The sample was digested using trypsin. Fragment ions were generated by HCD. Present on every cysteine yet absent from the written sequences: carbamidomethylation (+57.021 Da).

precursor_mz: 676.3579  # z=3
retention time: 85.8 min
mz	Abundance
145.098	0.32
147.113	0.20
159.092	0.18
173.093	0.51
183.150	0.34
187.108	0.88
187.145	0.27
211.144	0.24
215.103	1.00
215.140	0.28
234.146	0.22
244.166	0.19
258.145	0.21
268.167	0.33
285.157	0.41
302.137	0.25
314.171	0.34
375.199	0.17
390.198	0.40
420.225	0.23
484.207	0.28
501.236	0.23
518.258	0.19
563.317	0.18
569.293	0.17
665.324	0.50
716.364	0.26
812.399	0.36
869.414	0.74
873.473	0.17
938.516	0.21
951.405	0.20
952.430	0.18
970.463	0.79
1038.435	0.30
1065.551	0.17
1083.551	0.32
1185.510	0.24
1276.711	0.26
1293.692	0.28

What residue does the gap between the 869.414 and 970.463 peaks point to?
Between the peaks lies a gap of 101.049, matching threonine (T), for which the residue mass is 101.048.

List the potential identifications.
ATITAEFPILTGFFQNEK
Probability correct: 0.99

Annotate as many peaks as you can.
145.098 → a2
147.113 → y1
173.093 → b2
183.150 → internal PI-CO
187.145 → internal TI-CO
211.144 → internal PI
215.140 → internal TI
258.145 → y2-H2O
268.167 → b3-H2O
302.137 → internal TAE
390.198 → y3
501.236 → y4-NH3
518.258 → y4
569.293 → b6-H2O
665.324 → y5
716.364 → b7-H2O
812.399 → y6
869.414 → y7
970.463 → y8
1065.551 → y9-H2O
1083.551 → y9
1293.692 → y11

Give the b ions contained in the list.
b2.

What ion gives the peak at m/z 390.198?
For m/z 390.198, the assignment is y3: the last 3 residues (NEK), charge 1+.

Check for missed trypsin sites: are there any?
No, none.